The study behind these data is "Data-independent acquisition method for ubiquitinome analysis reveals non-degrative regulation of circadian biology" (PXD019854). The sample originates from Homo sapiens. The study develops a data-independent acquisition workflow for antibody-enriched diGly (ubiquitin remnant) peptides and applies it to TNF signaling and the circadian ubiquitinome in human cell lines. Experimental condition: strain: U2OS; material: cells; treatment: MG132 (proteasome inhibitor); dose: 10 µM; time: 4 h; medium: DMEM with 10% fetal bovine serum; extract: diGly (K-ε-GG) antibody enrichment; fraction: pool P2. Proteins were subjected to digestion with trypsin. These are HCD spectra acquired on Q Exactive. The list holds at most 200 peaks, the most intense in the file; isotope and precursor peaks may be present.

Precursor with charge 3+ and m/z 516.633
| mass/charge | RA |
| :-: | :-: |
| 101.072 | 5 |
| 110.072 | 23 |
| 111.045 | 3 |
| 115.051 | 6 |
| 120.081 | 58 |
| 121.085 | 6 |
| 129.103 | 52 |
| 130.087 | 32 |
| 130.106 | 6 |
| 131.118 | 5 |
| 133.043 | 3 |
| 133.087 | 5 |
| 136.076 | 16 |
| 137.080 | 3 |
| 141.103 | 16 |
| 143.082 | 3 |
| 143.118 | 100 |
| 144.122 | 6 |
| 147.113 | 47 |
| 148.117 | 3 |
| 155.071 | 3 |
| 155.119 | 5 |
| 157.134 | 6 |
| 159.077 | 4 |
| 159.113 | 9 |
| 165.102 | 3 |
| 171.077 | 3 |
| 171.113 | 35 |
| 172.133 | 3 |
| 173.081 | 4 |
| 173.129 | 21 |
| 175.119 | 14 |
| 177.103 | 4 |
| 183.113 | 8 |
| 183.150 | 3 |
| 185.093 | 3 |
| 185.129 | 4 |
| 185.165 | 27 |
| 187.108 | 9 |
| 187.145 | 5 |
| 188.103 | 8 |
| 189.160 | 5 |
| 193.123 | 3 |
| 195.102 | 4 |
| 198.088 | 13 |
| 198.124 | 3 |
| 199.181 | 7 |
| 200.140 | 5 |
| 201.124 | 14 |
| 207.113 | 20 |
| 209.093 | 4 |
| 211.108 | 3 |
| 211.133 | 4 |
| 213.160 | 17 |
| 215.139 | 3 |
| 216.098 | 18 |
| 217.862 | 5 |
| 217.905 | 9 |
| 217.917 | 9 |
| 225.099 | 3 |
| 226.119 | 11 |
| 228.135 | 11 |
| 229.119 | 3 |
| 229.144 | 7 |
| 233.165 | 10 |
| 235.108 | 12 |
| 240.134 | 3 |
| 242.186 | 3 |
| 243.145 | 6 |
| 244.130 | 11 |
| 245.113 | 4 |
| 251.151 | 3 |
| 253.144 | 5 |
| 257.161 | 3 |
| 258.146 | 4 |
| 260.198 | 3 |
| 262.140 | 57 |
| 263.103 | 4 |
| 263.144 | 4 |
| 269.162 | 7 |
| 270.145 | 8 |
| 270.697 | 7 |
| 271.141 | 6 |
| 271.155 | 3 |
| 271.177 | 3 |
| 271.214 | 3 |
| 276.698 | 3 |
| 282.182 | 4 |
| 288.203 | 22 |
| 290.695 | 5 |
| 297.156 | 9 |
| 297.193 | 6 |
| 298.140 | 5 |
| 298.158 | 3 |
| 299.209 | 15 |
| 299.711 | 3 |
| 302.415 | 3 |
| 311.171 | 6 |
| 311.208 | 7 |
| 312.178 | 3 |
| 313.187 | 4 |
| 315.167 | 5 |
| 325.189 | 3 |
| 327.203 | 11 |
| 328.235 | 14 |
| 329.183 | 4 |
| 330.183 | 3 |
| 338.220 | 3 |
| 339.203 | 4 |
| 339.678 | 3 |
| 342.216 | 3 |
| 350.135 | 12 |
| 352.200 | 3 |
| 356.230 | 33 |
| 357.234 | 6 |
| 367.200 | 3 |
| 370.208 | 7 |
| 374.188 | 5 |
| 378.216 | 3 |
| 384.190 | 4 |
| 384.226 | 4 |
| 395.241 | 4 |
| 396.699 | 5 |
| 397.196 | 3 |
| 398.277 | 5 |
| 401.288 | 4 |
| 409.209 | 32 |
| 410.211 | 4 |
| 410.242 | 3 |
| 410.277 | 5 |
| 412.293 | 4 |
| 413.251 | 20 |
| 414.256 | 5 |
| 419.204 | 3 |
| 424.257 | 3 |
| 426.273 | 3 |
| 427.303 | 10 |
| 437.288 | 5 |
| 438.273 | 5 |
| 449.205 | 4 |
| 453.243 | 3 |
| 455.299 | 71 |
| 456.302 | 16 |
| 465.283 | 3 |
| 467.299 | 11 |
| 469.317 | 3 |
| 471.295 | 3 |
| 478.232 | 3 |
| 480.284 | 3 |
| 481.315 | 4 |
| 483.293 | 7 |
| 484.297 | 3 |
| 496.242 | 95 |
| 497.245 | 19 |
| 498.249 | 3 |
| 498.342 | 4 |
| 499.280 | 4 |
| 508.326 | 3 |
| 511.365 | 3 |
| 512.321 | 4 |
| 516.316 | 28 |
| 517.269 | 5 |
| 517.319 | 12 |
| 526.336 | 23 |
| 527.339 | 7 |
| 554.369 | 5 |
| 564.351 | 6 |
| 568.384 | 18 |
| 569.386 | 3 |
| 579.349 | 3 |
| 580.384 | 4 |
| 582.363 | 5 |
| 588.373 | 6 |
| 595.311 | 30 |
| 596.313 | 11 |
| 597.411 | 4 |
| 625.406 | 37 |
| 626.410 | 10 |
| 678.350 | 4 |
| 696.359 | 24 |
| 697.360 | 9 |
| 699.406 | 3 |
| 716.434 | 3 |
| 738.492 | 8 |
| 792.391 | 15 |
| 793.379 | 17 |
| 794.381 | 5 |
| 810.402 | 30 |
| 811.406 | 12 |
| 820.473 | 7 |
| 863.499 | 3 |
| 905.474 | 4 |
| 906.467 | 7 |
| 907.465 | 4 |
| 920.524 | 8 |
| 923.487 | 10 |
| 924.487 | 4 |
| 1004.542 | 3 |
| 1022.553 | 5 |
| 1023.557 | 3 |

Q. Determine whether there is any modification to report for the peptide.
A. Yes, it is modified: a diglycine remnant of ubiquitin on K3.

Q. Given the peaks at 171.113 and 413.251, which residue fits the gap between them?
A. Here the gap is 242.138, a match for lysine (K) with a diglycine remnant of ubiquitin with its residue mass of 242.138.

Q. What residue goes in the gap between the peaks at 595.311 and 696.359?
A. The spacing comes out at 101.048. That corresponds to threonine (T), residue mass 101.048.

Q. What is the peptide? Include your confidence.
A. AVK(gg)LVINTVSFDK [99%]

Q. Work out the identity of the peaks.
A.
immonium F	120.081
immonium F isotope	121.085
y1-H2O	129.103
y1-NH3	130.087
y1-H2O isotope	130.106
a2	143.118
a2 isotope	144.122
y1	147.113
y1 isotope	148.117
internal-VS-CO	159.113
b2	171.113
internal-TV-CO	173.129
internal-TV-H2O	183.113
internal-LV-CO	185.165
internal-VS	187.108
internal-NT-CO	188.103
internal-NT-H2O	198.088
b3-H2O 2+	198.124
internal-IN-CO	200.140
internal-TV	201.124
internal-SF-CO	207.113
internal-LV	213.160
internal-NT	216.098
internal-IN	228.135
internal-SF	235.108
y2-H2O	244.130
y2-NH3	245.113
y2	262.140
internal-FD	263.103
y2 isotope	263.144
internal-NTV-H2O	297.156
internal-NTV-H2O isotope	298.158
internal-INT-H2O	311.171
internal-INT-H2O isotope	312.178
internal-NTV	315.167
internal-VIN	327.203
internal-K(gg)L-CO	328.235
internal-INT	329.183
y6-H2O 2+	339.678
internal-VK(gg)	342.216
internal-SFD	350.135
internal-K(gg)L	356.230
internal-K(gg)L isotope	357.234
b3-H2O	395.241
y7-H2O 2+	396.699
y3	409.209
y3 isotope	410.211
b3	413.251
b3 isotope	414.256
internal-VSFD	449.205
y8-H2O 2+	453.243
internal-VK(gg)L	455.299
internal-VK(gg)L isotope	456.302
y4-H2O	478.232
y4	496.242
y4 isotope	497.245
y4 2nd isotope	498.249
a4	498.342
b4-H2O	508.326
b4	526.336
b4 isotope	527.339
internal-VK(gg)LV	554.369
internal-K(gg)LVI	568.384
internal-K(gg)LVI isotope	569.386
y5	595.311
y5 isotope	596.313
a5	597.411
b5	625.406
b5 isotope	626.410
y6-H2O	678.350
y6	696.359
y6 isotope	697.360
b6	738.492
y7-H2O	792.391
y7-NH3	793.379
y7-NH3 isotope	794.381
y7	810.402
y7 isotope	811.406
y8-H2O	905.474
y8-NH3	906.467
y8-NH3 isotope	907.465
y8	923.487
y8 isotope	924.487
y9-H2O	1004.542
y9	1022.553
y9 isotope	1023.557

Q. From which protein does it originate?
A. ER degradation-enhancing alpha-mannosidase-like protein 1 (EDEM1, Q92611), residues 205 to 217.

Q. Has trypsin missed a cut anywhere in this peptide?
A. It has none.

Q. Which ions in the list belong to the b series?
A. b2, b3, b4, b5 and b6.

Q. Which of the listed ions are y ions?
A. y1, y2, y3, y4, y5, y6, y7, y8 and y9.